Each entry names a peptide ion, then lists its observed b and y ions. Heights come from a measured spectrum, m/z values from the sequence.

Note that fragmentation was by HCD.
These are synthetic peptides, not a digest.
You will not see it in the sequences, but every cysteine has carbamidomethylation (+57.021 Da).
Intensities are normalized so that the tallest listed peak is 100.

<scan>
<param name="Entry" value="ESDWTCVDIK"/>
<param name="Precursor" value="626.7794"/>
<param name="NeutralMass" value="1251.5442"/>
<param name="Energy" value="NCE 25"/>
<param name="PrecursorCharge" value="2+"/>
<peak_list>
<ion x="147.113" rel="20" ion="y_1"/>
<ion x="217.082" rel="9" ion="b_2"/>
<ion x="260.197" rel="26" ion="y_2"/>
<ion x="332.109" rel="11" ion="b_3"/>
<ion x="368.189" rel="1" ion="y_6++"/>
<ion x="375.224" rel="27" ion="y_3"/>
<ion x="461.229" rel="13" ion="y_7++"/>
<ion x="474.292" rel="14" ion="y_4"/>
<ion x="518.188" rel="3" ion="b_4"/>
<ion x="518.742" rel="2" ion="y_8++"/>
<ion x="562.258" rel="2" ion="y_9++"/>
<ion x="619.236" rel="3" ion="b_5"/>
<ion x="634.323" rel="58" ion="y_5"/>
<ion x="735.371" rel="100" ion="y_6"/>
<ion x="921.450" rel="18" ion="y_7"/>
<ion x="993.362" rel="2" ion="b_8"/>
<ion x="1036.477" rel="19" ion="y_8"/>
<ion x="1123.509" rel="3" ion="y_9"/>
</peak_list>
</scan>

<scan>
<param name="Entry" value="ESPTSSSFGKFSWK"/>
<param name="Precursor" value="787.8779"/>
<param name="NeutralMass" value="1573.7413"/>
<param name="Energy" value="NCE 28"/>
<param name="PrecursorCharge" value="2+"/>
<peak_list>
<ion x="147.113" rel="7" ion="y_1"/>
<ion x="217.082" rel="2" ion="b_2"/>
<ion x="333.192" rel="6" ion="y_2"/>
<ion x="420.224" rel="7" ion="y_3"/>
<ion x="567.293" rel="7" ion="y_4"/>
<ion x="580.790" rel="5" ion="y_10++"/>
<ion x="631.314" rel="5" ion="y_11++"/>
<ion x="679.841" rel="100" ion="y_12++"/>
<ion x="723.357" rel="15" ion="y_13++"/>
<ion x="752.409" rel="7" ion="y_6"/>
<ion x="899.477" rel="7" ion="y_7"/>
<ion x="986.509" rel="10" ion="y_8"/>
<ion x="1073.542" rel="13" ion="y_9"/>
<ion x="1160.573" rel="12" ion="y_10"/>
<ion x="1261.621" rel="5" ion="y_11"/>
<ion x="1358.674" rel="4" ion="y_12"/>
</peak_list>
</scan>

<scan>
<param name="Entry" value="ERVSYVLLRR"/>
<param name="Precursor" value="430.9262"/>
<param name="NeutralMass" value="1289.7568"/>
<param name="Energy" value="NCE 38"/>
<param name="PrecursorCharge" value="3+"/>
<peak_list>
<ion x="166.114" rel="2" ion="y_2++"/>
<ion x="175.119" rel="100" ion="y_1"/>
<ion x="222.656" rel="5" ion="y_3++"/>
<ion x="236.629" rel="1" ion="b_4++"/>
<ion x="279.198" rel="10" ion="y_4++"/>
<ion x="286.151" rel="15" ion="b_2"/>
<ion x="328.732" rel="10" ion="y_5++"/>
<ion x="331.220" rel="5" ion="y_2"/>
<ion x="385.219" rel="6" ion="b_3"/>
<ion x="410.264" rel="18" ion="y_6++"/>
<ion x="444.304" rel="9" ion="y_3"/>
<ion x="453.780" rel="58" ion="y_7++"/>
<ion x="472.251" rel="47" ion="b_4"/>
<ion x="503.314" rel="54" ion="y_8++"/>
<ion x="557.388" rel="13" ion="y_4"/>
<ion x="558.830" rel="6" ion="b_9++"/>
<ion x="635.315" rel="56" ion="b_5"/>
<ion x="656.457" rel="3" ion="y_5"/>
<ion x="734.383" rel="20" ion="b_6"/>
<ion x="847.467" rel="6" ion="b_7"/>
<ion x="906.552" rel="2" ion="y_7"/>
<ion x="960.551" rel="2" ion="b_8"/>
</peak_list>
</scan>

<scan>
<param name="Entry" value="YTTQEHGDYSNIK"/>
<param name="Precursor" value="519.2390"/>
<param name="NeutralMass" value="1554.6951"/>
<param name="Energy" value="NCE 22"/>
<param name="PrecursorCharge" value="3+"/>
<peak_list>
<ion x="147.113" rel="2" ion="y_1"/>
<ion x="265.118" rel="33" ion="b_2"/>
<ion x="380.667" rel="2" ion="b_6++"/>
<ion x="467.225" rel="2" ion="y_8++"/>
<ion x="531.746" rel="5" ion="y_9++"/>
<ion x="595.775" rel="5" ion="y_10++"/>
<ion x="624.335" rel="1" ion="y_5"/>
<ion x="646.299" rel="100" ion="y_11++"/>
<ion x="696.823" rel="43" ion="y_12++"/>
<ion x="796.384" rel="2" ion="y_7"/>
</peak_list>
</scan>

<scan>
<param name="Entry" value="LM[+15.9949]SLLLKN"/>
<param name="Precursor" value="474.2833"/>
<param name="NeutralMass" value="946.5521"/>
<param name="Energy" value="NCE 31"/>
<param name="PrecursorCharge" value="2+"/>
<peak_list>
<ion x="133.061" rel="75" ion="y_1"/>
<ion x="261.127" rel="46" ion="b_2"/>
<ion x="261.156" rel="100" ion="y_2"/>
<ion x="348.159" rel="53" ion="b_3"/>
<ion x="374.240" rel="33" ion="y_3"/>
<ion x="461.243" rel="37" ion="b_4"/>
<ion x="487.324" rel="29" ion="y_4"/>
<ion x="574.327" rel="32" ion="b_5"/>
<ion x="687.440" rel="76" ion="y_6"/>
<ion x="834.475" rel="41" ion="y_7"/>
</peak_list>
</scan>

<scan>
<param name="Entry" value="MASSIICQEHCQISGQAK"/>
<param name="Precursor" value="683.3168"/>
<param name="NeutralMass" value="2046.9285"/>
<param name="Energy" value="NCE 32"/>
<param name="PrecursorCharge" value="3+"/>
<peak_list>
<ion x="147.113" rel="28" ion="y_1"/>
<ion x="203.085" rel="99" ion="b_2"/>
<ion x="218.150" rel="39" ion="y_2"/>
<ion x="290.117" rel="25" ion="b_3"/>
<ion x="346.208" rel="4" ion="y_3"/>
<ion x="377.149" rel="5" ion="b_4"/>
<ion x="403.230" rel="34" ion="y_4"/>
<ion x="490.262" rel="63" ion="y_5"/>
<ion x="514.751" rel="14" ion="y_9++"/>
<ion x="603.346" rel="12" ion="y_6"/>
<ion x="643.301" rel="6" ion="y_11++"/>
<ion x="723.317" rel="85" ion="y_12++"/>
<ion x="731.405" rel="14" ion="y_7"/>
<ion x="779.859" rel="100" ion="y_13++"/>
<ion x="836.401" rel="31" ion="y_14++"/>
<ion x="879.917" rel="22" ion="y_15++"/>
<ion x="891.435" rel="38" ion="y_8"/>
<ion x="923.433" rel="53" ion="y_16++"/>
<ion x="958.951" rel="19" ion="y_17++"/>
<ion x="1028.494" rel="42" ion="y_9"/>
<ion x="1157.537" rel="20" ion="y_10"/>
<ion x="1285.595" rel="8" ion="y_11"/>
<ion x="1445.626" rel="27" ion="y_12"/>
</peak_list>
</scan>

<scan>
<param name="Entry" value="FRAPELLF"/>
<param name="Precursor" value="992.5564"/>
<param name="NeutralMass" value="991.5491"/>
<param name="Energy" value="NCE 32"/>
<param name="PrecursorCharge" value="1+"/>
<peak_list>
<ion x="304.177" rel="38" ion="b_2"/>
<ion x="375.214" rel="45" ion="b_3"/>
<ion x="601.309" rel="54" ion="b_5"/>
<ion x="618.350" rel="23" ion="y_5"/>
<ion x="827.477" rel="50" ion="b_7"/>
<ion x="845.488" rel="100" ion="y_7"/>
</peak_list>
</scan>

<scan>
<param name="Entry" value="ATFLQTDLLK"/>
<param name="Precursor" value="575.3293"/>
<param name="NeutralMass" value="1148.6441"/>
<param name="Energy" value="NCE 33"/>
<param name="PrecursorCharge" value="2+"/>
<peak_list>
<ion x="147.113" rel="20" ion="y_1"/>
<ion x="173.092" rel="31" ion="b_2"/>
<ion x="260.197" rel="19" ion="y_2"/>
<ion x="320.160" rel="12" ion="b_3"/>
<ion x="359.211" rel="3" ion="y_6++"/>
<ion x="373.281" rel="21" ion="y_3"/>
<ion x="415.753" rel="6" ion="y_7++"/>
<ion x="433.245" rel="5" ion="b_4"/>
<ion x="488.308" rel="17" ion="y_4"/>
<ion x="489.287" rel="7" ion="y_8++"/>
<ion x="589.356" rel="55" ion="y_5"/>
<ion x="717.414" rel="100" ion="y_6"/>
<ion x="830.498" rel="86" ion="y_7"/>
<ion x="977.567" rel="51" ion="y_8"/>
<ion x="1078.614" rel="3" ion="y_9"/>
</peak_list>
</scan>

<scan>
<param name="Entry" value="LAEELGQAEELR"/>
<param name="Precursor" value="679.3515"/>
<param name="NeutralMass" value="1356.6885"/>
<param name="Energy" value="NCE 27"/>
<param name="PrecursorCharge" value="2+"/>
<peak_list>
<ion x="175.119" rel="5" ion="y_1"/>
<ion x="185.128" rel="25" ion="b_2"/>
<ion x="288.203" rel="7" ion="y_2"/>
<ion x="314.171" rel="14" ion="b_3"/>
<ion x="417.246" rel="7" ion="y_3"/>
<ion x="443.214" rel="26" ion="b_4"/>
<ion x="458.248" rel="4" ion="y_8++"/>
<ion x="546.288" rel="12" ion="y_4"/>
<ion x="556.298" rel="9" ion="b_5"/>
<ion x="587.291" rel="6" ion="y_10++"/>
<ion x="613.319" rel="2" ion="b_6"/>
<ion x="617.325" rel="26" ion="y_5"/>
<ion x="622.810" rel="3" ion="y_11++"/>
<ion x="741.378" rel="3" ion="b_7"/>
<ion x="745.384" rel="14" ion="y_6"/>
<ion x="802.405" rel="100" ion="y_7"/>
<ion x="812.415" rel="2" ion="b_8"/>
<ion x="915.489" rel="39" ion="y_8"/>
<ion x="1044.532" rel="21" ion="y_9"/>
<ion x="1070.500" rel="1" ion="b_10"/>
<ion x="1173.575" rel="16" ion="y_10"/>
<ion x="1244.612" rel="6" ion="y_11"/>
</peak_list>
</scan>

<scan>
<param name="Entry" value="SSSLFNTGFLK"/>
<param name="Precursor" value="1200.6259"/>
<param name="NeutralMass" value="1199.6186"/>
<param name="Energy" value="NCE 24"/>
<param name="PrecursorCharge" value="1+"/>
<peak_list>
<ion x="407.265" rel="20" ion="y_3"/>
<ion x="464.287" rel="100" ion="y_4"/>
<ion x="522.256" rel="18" ion="b_5"/>
<ion x="565.334" rel="92" ion="y_5"/>
<ion x="679.377" rel="72" ion="y_6"/>
<ion x="794.368" rel="29" ion="b_8"/>
<ion x="826.446" rel="52" ion="y_7"/>
<ion x="941.436" rel="72" ion="b_9"/>
<ion x="1026.562" rel="44" ion="y_9"/>
<ion x="1054.520" rel="96" ion="b_10"/>
</peak_list>
</scan>